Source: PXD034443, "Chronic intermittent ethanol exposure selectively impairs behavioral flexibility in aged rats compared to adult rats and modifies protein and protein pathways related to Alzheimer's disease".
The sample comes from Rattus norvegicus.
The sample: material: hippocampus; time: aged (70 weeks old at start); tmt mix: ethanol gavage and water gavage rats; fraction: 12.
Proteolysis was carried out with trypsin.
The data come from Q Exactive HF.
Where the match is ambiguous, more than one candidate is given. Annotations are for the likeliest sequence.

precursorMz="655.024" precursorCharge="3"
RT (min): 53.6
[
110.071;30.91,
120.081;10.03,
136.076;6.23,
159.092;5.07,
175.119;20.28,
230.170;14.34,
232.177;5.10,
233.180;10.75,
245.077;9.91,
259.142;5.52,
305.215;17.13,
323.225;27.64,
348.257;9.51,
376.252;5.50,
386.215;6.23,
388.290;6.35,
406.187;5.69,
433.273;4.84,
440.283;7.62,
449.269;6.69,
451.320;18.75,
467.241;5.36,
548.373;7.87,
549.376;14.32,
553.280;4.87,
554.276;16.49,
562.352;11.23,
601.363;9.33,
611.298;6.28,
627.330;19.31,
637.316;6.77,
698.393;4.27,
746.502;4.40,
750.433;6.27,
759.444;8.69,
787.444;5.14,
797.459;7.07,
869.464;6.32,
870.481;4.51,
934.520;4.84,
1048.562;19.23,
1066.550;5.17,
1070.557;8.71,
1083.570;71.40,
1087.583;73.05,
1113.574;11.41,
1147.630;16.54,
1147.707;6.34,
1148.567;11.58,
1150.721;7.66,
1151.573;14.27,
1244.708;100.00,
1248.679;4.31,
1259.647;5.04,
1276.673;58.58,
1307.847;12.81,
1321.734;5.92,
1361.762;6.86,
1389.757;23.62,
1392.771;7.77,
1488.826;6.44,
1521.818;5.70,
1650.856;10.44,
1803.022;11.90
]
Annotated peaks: 433.273: b1, 698.393: b3, 797.459: b4, 934.520: b5, 1048.562: b6, 1147.630: b7, 1276.673: b8, 1389.757: b9, 1488.826: b10, 245.077: y2-18, 1259.647: b8-17, 1248.679: a8, 1361.762: a9, 110.071: imm. H, 305.215: whole tag
Proposed peptide: [TMTpro]-QHQVHNVEIVVLED
Confidence: secure
Mods: a TMTpro tag on the N-terminus
Share of listed intensity explained: 25%
Protein match: Glucocorticoid modulatory element-binding protein 1 (Gmeb1, Q9QUZ8)
Measured neutral mass: 1962.050 Da